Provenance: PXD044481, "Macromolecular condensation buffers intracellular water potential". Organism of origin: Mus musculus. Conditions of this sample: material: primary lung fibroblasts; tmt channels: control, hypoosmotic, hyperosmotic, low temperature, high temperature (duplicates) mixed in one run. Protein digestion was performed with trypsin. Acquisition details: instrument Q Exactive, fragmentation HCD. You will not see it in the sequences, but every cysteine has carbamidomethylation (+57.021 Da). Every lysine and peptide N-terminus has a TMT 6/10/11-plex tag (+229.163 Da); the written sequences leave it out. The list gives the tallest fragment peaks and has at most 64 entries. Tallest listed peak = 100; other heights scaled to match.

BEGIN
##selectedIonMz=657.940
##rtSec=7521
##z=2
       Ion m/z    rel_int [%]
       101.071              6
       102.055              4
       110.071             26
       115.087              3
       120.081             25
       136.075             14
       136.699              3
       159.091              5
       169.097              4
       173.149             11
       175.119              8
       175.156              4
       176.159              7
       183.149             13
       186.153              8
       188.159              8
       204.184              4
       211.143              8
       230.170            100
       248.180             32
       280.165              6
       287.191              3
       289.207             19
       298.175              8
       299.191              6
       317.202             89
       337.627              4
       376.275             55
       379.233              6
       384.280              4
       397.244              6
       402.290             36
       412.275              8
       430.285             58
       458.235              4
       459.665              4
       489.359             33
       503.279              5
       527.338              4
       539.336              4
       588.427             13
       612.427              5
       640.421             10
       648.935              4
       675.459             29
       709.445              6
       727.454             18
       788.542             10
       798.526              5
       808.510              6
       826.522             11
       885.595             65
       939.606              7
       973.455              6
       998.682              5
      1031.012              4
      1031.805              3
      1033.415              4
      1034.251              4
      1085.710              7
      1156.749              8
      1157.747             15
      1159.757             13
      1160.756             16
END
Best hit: SLPLSVLK
Conf.: 99%
PTMs: only the fixed ones
Chemical formula: C56[13C]8H113N11[15N]2O15
Explained intensity: 68%
Backbone bonds with an ion: 7 of 7
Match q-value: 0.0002
Taxon: Mus musculus
Stretches of unproven order: none
Labelled peaks: int(LP-CO) = 183.149, int(LP) = 211.143, cleaved tag = 230.170, int(PLS-H2O) = 280.165, a1 = 289.207, int(PLS) = 298.175, b1 = 317.202, y1 = 376.275, int(PLSV) = 397.244, a2 = 402.290, b2-H2O = 412.275, b2 = 430.285, y2 = 489.359, b3 = 527.338, y3 = 588.427, a4 = 612.427, b4 = 640.421, precursor-H2O 2+ = 648.935, y4 = 675.459, b5-H2O = 709.445, b5 = 727.454, y5 = 788.542, a6 = 798.526, b6-H2O = 808.510, b6 = 826.522, y6 = 885.595, b7 = 939.606, y7 = 998.682